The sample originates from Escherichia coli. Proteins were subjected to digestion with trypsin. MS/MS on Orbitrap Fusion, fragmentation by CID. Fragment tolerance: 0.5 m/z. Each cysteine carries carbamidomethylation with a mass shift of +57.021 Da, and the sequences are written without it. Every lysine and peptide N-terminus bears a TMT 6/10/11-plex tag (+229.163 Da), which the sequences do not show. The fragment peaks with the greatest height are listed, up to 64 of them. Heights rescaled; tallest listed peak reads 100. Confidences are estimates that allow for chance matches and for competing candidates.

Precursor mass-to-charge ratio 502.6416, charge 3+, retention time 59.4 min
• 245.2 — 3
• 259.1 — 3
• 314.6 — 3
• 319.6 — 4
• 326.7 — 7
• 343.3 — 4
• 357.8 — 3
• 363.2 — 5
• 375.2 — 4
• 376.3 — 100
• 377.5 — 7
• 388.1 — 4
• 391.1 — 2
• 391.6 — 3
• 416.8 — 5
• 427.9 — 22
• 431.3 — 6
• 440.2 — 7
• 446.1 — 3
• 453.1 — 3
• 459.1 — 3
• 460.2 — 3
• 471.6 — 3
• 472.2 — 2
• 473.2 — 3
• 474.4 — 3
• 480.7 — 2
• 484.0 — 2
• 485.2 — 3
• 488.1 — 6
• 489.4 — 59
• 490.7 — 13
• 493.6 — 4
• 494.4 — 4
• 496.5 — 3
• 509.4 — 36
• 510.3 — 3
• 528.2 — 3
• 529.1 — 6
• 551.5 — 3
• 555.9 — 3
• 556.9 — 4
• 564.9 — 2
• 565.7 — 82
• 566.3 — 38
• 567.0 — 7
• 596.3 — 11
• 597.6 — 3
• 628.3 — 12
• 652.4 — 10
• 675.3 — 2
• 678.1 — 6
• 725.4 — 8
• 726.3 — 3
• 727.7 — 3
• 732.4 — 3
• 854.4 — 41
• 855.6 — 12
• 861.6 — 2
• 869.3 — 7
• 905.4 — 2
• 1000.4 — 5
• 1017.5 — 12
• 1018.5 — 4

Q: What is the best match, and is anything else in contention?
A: LPGVEEYIK [99%]

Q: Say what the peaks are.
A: {"376.3": "y1", "489.4": "y2", "652.4": "y3", "343.3": "b1", "440.2": "b2", "596.3": "b4", "725.4": "b5", "363.2": "b5++", "854.4": "b6", "427.9": "b6++", "1017.5": "b7", "509.4": "b7++", "565.7": "b8++", "377.5": "y1 13C", "726.3": "b5 13C", "1018.5": "b7 13C"}